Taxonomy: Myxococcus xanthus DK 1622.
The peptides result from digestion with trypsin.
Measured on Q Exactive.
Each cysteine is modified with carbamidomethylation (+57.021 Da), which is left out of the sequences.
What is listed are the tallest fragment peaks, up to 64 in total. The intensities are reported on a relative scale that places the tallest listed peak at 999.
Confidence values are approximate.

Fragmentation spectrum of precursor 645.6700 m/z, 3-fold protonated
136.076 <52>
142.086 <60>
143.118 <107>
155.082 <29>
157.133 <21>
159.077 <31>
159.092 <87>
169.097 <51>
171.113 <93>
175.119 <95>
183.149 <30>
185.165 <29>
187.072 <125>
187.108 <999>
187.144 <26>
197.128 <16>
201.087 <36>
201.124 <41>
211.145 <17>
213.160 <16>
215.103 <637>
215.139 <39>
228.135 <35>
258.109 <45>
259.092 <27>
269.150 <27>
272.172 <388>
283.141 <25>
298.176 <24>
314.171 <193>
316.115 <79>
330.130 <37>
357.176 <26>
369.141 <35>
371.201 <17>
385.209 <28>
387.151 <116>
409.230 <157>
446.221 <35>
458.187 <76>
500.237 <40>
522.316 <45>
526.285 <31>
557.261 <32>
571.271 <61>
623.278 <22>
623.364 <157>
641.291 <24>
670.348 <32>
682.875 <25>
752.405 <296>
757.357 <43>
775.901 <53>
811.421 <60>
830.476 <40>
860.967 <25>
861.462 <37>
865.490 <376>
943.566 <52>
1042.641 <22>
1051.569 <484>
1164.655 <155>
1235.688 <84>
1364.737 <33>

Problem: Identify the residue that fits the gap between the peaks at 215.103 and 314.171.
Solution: Observed difference: 99.068. Matching residue: valine (V). Residue mass: 99.068.

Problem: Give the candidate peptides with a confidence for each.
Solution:
1) DVVAGEEALWLETLHPR	99%

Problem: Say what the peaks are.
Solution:
| m/z | ion |
|---|---|
| 187.108 | a2+ |
| 215.103 | b2+ |
| 1051.569 | y8+ |
| 272.172 | y2+ |
| 865.490 | y7+ |
| 752.405 | y6+ |
| 314.171 | b3+ |
| 409.230 | y3+ |
| 623.364 | y5+ |
| 1164.655 | y9+ |
| 187.072 | internal-GE |
| 387.151 | internal-AGEE |
| 143.118 | internal-VA-CO |
| 175.119 | y1+ |
| 171.113 | internal-VA |
| 159.092 | Imm-W |
| 1235.688 | y10+ |
| 316.115 | internal-GEE |
| 571.271 | b6+ |
| 811.421 | y14++ |
| 775.901 | y13++ |
| 258.109 | internal-AGE |
| 522.316 | y4+ |
| 215.139 | internal-TL |
| 330.130 | internal-EEA |
| 201.087 | internal-EA |
| 228.135 | internal-VAG |
| 1364.737 | y11+ |
| 526.285 | y8++ |
| 159.077 | internal-GE-CO |
| 385.209 | b4+ |
| 259.092 | internal-EE |
| 357.176 | internal-VAGE |
| 187.144 | internal-TL-CO |
| 682.875 | y11++ |
| 197.128 | internal-TL-H2O |

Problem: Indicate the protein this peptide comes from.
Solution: Polyketide synthase type I (MXAN_4298, Q1D4F0), residues 844 to 860.